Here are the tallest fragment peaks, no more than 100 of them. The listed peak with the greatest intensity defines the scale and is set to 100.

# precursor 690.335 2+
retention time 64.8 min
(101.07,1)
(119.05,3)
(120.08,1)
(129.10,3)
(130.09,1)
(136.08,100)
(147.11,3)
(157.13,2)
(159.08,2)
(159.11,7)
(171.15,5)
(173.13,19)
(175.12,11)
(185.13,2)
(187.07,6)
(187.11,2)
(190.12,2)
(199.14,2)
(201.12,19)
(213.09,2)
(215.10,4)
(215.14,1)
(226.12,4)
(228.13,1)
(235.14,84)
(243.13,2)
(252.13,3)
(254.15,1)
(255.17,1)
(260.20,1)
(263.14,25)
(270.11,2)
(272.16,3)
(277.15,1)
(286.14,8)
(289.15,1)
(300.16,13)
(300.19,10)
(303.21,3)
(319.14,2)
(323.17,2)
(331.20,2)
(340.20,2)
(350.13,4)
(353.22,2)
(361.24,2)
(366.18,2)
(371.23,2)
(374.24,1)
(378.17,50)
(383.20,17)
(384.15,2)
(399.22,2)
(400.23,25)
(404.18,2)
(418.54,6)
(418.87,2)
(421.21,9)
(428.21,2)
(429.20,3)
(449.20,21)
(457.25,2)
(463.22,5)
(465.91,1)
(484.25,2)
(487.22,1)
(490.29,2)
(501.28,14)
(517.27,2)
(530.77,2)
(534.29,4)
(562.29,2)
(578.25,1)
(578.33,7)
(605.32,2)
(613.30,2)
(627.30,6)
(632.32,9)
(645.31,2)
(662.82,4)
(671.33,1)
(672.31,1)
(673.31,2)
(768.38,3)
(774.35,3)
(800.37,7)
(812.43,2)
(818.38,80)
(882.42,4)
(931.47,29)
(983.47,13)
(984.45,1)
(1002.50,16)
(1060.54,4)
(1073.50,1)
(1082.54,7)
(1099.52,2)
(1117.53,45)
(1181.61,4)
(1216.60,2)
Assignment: YVDAIEGMTPQR
Posterior probability: 0.99
Formula: C59H94N16O20S | Explained intensity: 74% | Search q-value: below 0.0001 | Protein match: Lysosome membrane protein 2 (LOC127370461, A0A8C4F2D3) | Position in protein: 355-366 | Species: Dicentrarchus labrax | Neutral mass: 1378.655 Da | Residues whose order the peaks leave open: E6-G7, P10-Q11
Explained peaks: 175.12 y1, 400.23 y3, 501.28 y4, 632.32 y5, 818.38 y7, 931.47 y8, 1002.50 y9, 1117.53 y10, 1216.60 y11, 263.14 b2, 378.17 b3, 449.20 b4, 562.29 b5, 383.20 y3-NH3, 484.25 y4-NH3, 671.33 y6-H2O, 672.31 y6-NH3, 800.37 y7-H2O, 1099.52 y10-H2O, 235.14 a2, 421.21 a4, 534.29 a5, 157.13 internal-AI-CO, 159.08 internal-DA-CO, 185.13 internal-AI, 187.07 internal-DA, 187.11 internal-VD-CO, 215.10 internal-VD, 215.14 internal-IE-CO, 226.12 internal-PQ, 243.13 internal-IE, 286.14 internal-VDA, 300.16 internal-DAI, 399.22 internal-VDAI, 429.20 internal-DAIE, 101.07 immonium Q, 136.08 immonium Y

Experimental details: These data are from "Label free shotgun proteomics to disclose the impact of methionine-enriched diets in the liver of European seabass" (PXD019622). The sample derives from Dicentrarchus labrax. Conditions of this sample: material: liver; time: 85 days of feeding. The digest was prepared with trypsin. Measurements were performed with Q Exactive as the instrument.